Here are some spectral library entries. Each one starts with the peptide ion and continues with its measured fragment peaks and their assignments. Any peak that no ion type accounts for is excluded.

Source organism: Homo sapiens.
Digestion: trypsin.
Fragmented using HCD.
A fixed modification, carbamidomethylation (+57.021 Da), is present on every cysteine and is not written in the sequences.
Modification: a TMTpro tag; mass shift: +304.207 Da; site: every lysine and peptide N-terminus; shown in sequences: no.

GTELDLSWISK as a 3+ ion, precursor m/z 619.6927
159.091;100 [imm. W] / 183.112;2 [internal-LS-H2O] / 201.123;5 [internal-LS] / 229.118;7 [internal-LD] / 246.123;5 [internal-SW-CO] / 256.108;2 [internal-SW-H2O] / 274.118;6 [internal-SW] / 305.215;4 [intact tag] /
362.237;3 [b1] / 451.321;20 [y1] / 463.284;5 [b2] / 520.344;1 [y2-H2O] / 538.352;84 [y2] / 564.332;2 [a3] / 574.315;1 [b3-H2O] / 592.326;34 [b3] /
633.426;1 [y3-H2O] / 651.436;31 [y3] / 677.417;2 [a4] / 705.410;16 [b4] / 802.426;3 [b5-H2O] / 820.437;73 [b5] / 837.515;5 [y4] / 905.526;2 [a6] /
924.546;3 [y5] / 933.521;14 [b6] / 992.563;3 [a7] / 1002.542;42 [b7-H2O] / 1020.553;22 [b7] / 1188.622;2 [b8-H2O]
ID confidence: almost certain, 99%

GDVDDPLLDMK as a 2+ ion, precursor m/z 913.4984
183.149;3 [internal-PL-CO] / 211.144;5 [internal-PL] / 305.215;15 [intact tag] / 362.237;8 [b1] / 439.255;6 [internal-DPLL] / 451.321;32 [y1] / 477.263;31 [b2] / 576.331;7 [b3] /
582.361;49 [y2] / 691.358;33 [b4] / 697.387;27 [y3] / 788.371;3 [b5-H2O] / 806.385;100 [b5] / 810.472;17 [y4] / 903.441;7 [b6] / 904.488;2 [precursor-H2O++] /
923.560;3 [y5] / 988.527;5 [a7] / 1002.594;3 [y6-H2O] / 1016.521;17 [b7] / 1020.607;63 [y6] / 1129.604;10 [b8] / 1135.637;10 [y7] / 1244.632;21 [b9] /
1250.667;3 [y8] / 1349.732;4 [y9] / 1375.675;2 [b10]
ID confidence: almost certain, 99%

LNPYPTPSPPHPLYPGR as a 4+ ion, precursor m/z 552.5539
110.071;19 [imm. H] / 136.076;9 [imm. Y] / 157.097;5 [internal-PS-CO] / 167.081;4 [internal-PS-H2O] / 171.113;12 [internal-PT-CO] / 175.119;6 [y1] / 181.097;4 [internal-PT-H2O] / 185.092;5 [internal-PS] /
199.108;8 [internal-PT] / 235.119;7 [internal-PH] / 305.215;6 [intact tag] / 312.167;3 [y3-NH3] / 329.193;7 [y3] / 332.171;3 [internal-PPH] / 390.305;3 [a1] / 418.300;15 [b1] /
420.229;6 [y7++] / 492.256;3 [y4] / 504.348;6 [a2] / 517.282;23 [y9++] / 517.783;29 [y9++ iso1] / 532.342;100 [b2] / 605.339;3 [y5] / 609.324;3 [y11++] /
702.392;30 [y6] / 839.453;5 [y7] / 936.503;11 [y8] / 937.505;12 [y8 iso1] / 1033.555;9 [y9] / 1034.559;10 [y9 iso1] / 1120.584;3 [y10] / 1121.590;5 [y10 iso1] /
1217.638;5 [y11]
ID confidence: almost certain, 99%

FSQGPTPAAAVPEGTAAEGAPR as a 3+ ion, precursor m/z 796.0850
175.119;10 [y1] / 238.118;6 [internal-GPT-H2O] / 240.134;41 [internal-PAA] / 255.145;10 [y2-NH3] / 256.129;5 [internal-GPT] / 272.171;9 [y2] / 284.124;5 [internal-PEG] / 311.171;23 [internal-PAAA] /
400.229;19 [y4] / 452.283;15 [b1] / 528.254;5 [y11++] / 539.315;11 [b2] / 600.309;7 [y6] / 649.363;6 [b3-H2O] / 667.373;29 [b3] / 671.345;8 [y7] /
724.395;39 [b4] / 829.413;24 [y9] / 894.500;8 [a6] / 904.484;15 [b6-H2O] / 905.486;16 [b6-H2O iso1] / 922.495;52 [b6] / 923.498;55 [b6 iso1] / 958.455;9 [y10] /
959.458;12 [y21-NH3++] / 1055.508;100 [y11] / 1154.576;6 [y12] / 1232.660;5 [b10]
ID confidence: almost certain, 99%

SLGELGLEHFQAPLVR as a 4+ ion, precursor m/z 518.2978
110.071;88 [imm. H] / 120.081;10 [imm. F] / 143.118;22 [internal-LG-CO] / 159.076;8 [internal-GE-CO] / 171.113;15 [internal-LG] / 175.119;35 [y1] / 183.149;5 [internal-PL-CO] / 187.071;24 [internal-GE] /
211.144;6 [internal-PL] / 239.114;5 [internal-EH-CO] / 242.666;6 [y4++] / 249.098;15 [internal-EH-H2O] / 257.139;11 [internal-HF-CO] / 257.160;6 [y2-NH3] / 267.108;22 [internal-EH] / 274.187;6 [y2] /
285.134;13 [internal-HF] / 305.215;11 [intact tag] / 364.253;8 [a1] / 387.271;6 [y3] / 392.248;76 [b1] / 414.174;5 [internal-EHF] / 437.213;13 [internal-GLEH] / 467.297;12 [y4-NH3] /
477.337;10 [a2] / 484.276;27 [y8++] / 484.323;43 [y4] / 487.321;7 [b2-H2O] / 505.332;35 [b2] / 548.797;5 [y9++] / 555.360;34 [y5] / 562.353;69 [b3] /
633.850;21 [y11++] / 663.400;24 [a4] / 666.393;8 [y6-NH3] / 683.418;54 [y6] / 690.392;10 [y12++] / 690.893;14 [y12++ iso1] / 691.395;100 [b4] / 830.486;80 [y7] /
967.545;21 [y8] / 1096.587;8 [y9] / 1097.588;10 [y9 iso1]
ID confidence: almost certain, 99%